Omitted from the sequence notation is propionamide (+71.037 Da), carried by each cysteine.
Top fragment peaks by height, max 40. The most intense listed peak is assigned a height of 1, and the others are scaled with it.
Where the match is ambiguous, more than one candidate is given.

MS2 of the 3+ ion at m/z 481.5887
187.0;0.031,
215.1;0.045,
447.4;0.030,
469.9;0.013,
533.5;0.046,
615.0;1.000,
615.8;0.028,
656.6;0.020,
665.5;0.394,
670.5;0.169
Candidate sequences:
* ITYGDLYKEVNK (prob. 0.90)
Elemental formula: C66H103N15O21
Monoisotopic mass: 1441.7453 Da
Residues the ladder does not order: Y3-D5, L6-K12
Labelled peaks: a2 187.0 | b2 215.1 | y7^2 447.4 | y10^2 615.0 | y11^2 665.5

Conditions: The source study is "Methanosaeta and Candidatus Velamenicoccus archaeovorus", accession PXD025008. Differential ultracentrifugation (10 000 S and 100 S), protein extraction, SDS-PAGE with 10 slices per lane, in-gel trypsin digestion, C18 ZipTip cleanup, Easy-nLC II nano-HPLC with LTQ Orbitrap Velos MS/MS. Recorded for this sample: run type: fraction series; organism: Methanosaeta and Candidatus Velamenicoccus archaeovorus (enrichment culture); material: cells; medium: methanogenic medium with limonene as carbon source; extract: 10 000 S pellet (10kS cells); fraction: gel slice 04. The digest was prepared with trypsin. Instrument = LTQ Orbitrap Velos; fragmentation = CID. Fragments were measured at unit resolution, so match them within 0.5 m/z.